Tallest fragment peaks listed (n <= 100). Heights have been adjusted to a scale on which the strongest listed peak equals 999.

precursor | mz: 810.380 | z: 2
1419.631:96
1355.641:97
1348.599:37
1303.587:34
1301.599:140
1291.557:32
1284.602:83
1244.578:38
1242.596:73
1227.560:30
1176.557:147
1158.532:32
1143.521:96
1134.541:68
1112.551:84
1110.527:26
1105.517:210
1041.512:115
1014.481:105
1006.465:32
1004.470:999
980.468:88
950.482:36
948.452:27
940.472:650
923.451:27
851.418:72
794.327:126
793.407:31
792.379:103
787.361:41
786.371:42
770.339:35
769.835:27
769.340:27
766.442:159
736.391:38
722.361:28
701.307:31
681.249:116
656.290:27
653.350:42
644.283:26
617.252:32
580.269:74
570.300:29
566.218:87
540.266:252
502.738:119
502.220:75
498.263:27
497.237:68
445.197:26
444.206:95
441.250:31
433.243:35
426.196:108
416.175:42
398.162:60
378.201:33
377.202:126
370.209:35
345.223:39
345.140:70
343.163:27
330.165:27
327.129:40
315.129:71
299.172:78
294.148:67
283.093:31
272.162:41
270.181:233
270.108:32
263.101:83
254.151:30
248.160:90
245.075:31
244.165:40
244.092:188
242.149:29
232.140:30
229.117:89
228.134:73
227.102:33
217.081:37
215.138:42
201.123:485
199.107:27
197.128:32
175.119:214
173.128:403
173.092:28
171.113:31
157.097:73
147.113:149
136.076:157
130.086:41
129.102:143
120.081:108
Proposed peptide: SIAGDATPLLDEM(ox)DR
Confidence: 99%
Calculated mass: 1618.7509 Da | Intensity explained: 54% | From protein: Transcription elongation factor SPT6 (SUPT6H, Q7KZ85) | Protein positions: 1712-1726 | Observed mass: 1618.745 Da | Order not fixed by the main ion series: S1-I2, G4-D5, P8-L9, E12-D14
Matched peaks:
- 173.128: a2
- 175.119: y1
- 201.123: b2
- 242.149: internal IAG
- 244.092: internal AGD
- 244.165: a3
- 254.151: b3-H2O
- 272.162: b3
- 315.129: internal AGDA
- 345.140: internal GDAT
- 426.196: b5-H2O
- 444.206: b5
- 497.237: b6-H2O
- 502.738: y8(2+)
- 566.218: y4
- 580.269: y10-NH3(2+)
- 617.252: y5-CH4SO
- 681.249: y5
- 794.327: y6
- 940.472: y8-CH4SO
- 1004.470: y8
- 1041.512: y9-CH4SO
- 1105.517: y9
- 1112.551: y10-CH4SO
- 1158.532: y10-H2O
- 1176.557: y10
- 1284.602: y12-CH4SO
- 1348.599: y12
- 1355.641: y13-CH4SO
- 1419.631: y13

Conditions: Biological source: Homo sapiens. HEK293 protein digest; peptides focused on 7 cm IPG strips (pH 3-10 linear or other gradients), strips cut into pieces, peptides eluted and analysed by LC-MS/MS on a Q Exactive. Fragmentation by HCD.